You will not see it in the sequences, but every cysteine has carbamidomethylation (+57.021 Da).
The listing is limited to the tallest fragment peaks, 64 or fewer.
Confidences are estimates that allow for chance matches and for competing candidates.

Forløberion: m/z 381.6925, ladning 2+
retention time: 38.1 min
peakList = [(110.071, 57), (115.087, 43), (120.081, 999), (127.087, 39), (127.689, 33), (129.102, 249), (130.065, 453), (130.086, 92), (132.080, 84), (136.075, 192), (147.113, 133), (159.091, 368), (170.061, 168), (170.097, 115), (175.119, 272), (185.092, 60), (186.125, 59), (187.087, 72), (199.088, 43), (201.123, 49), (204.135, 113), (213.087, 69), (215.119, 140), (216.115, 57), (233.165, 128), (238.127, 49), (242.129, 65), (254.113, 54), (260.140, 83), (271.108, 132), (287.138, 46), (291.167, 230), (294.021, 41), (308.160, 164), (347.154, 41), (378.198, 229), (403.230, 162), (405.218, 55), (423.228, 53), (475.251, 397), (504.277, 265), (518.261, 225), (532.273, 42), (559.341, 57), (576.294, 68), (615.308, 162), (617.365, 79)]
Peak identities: 147.113 is y1, 204.135 is y2, 291.167 is y3, 378.198 is y4, 475.251 is y5, 238.127 is y5++, 576.294 is y6, 129.102 is y1-H2O, 130.086 is y1-NH3, 186.125 is y2-H2O, 260.140 is a2, 159.091 is Imm-W
Interpretation: WTPSSGK
Certainty: 0.99
Chemical formula: C34H51N9O11 | Intensity explained: 30% | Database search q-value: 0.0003 | Neutral mass: 761.370 Da | Termini: one end was not made by the enzyme | Order not shown by the fragments: none

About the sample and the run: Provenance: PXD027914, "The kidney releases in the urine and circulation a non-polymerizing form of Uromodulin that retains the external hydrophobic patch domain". Sample organism: Homo sapiens. Experimental condition: material: urine; method: Orbitrap Exploris 480, FAIMS 3 compensation voltages, 180 min gradient. Protein digestion was performed with trypsin. Fragmentation technique: HCD.